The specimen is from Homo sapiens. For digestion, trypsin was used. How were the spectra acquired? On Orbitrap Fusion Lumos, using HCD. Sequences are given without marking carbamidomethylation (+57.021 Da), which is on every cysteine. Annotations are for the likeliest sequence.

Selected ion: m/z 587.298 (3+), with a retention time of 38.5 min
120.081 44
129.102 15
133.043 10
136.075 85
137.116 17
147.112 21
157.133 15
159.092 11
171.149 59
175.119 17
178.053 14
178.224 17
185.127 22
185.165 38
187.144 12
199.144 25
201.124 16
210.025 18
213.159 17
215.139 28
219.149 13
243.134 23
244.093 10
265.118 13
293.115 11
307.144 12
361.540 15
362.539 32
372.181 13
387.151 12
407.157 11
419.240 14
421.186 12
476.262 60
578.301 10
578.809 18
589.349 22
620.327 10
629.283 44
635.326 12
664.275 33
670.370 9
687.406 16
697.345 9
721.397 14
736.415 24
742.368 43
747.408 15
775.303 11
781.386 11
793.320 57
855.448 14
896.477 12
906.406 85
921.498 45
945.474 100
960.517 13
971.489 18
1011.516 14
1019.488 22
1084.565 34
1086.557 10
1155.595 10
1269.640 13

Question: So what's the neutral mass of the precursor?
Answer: Computed: 1758.872 Da. Method: (m/z − 1.00728) × 3.

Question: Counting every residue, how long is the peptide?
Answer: It contains 15 residues.

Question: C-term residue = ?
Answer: Arginine (R).

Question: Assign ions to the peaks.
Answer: [(185.127, "y1"), (419.240, "y3"), (476.262, "y4"), (589.349, "y5"), (736.415, "y6"), (921.498, "y8"), (1084.565, "y9"), (1155.595, "y10"), (578.301, "y10(2+)"), (1269.640, "y11"), (635.326, "y11(2+)"), (781.386, "y13(2+)"), (199.144, "b2"), (171.149, "a2"), (407.157, "int. YEN"), (120.081, "F immonium"), (136.075, "Y immonium")]

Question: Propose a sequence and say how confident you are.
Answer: VVYENAYGQFIGPHR(+10.01)
Confidence: very high, 99%

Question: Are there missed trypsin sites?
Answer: None present.

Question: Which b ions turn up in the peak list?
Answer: b2.